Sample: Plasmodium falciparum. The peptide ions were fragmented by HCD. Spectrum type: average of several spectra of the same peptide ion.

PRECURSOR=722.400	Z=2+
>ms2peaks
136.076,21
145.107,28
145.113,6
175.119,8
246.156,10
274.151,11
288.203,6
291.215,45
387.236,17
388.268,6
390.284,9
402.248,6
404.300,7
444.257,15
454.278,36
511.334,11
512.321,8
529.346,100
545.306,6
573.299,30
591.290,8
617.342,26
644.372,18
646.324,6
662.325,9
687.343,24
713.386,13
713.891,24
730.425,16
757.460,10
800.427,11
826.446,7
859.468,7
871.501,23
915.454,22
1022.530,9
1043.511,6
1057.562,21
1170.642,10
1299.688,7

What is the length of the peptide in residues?
The peptide has 11 residues.

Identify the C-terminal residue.
That is arginine (R).

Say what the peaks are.
y1 175.119 | y2 288.203 | y4 529.346 | y5 644.372 | y6 757.460 | y7 871.501 | y9 1057.562 | y10 1170.642 | b1 274.151 | b2 387.236 | b3 444.257 | b4 573.299 | b5 687.343 | b6 800.427 | b7 915.454 | b8 1043.511 | y4-H2O 511.334 | y4-NH3 512.321 | a1 246.156 | a4 545.306 | prec-NH3^2 713.891 | intact tag 145.107

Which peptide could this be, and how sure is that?
[iTRAQ4plex]-ELGENLDQILR
Match probability: 0.99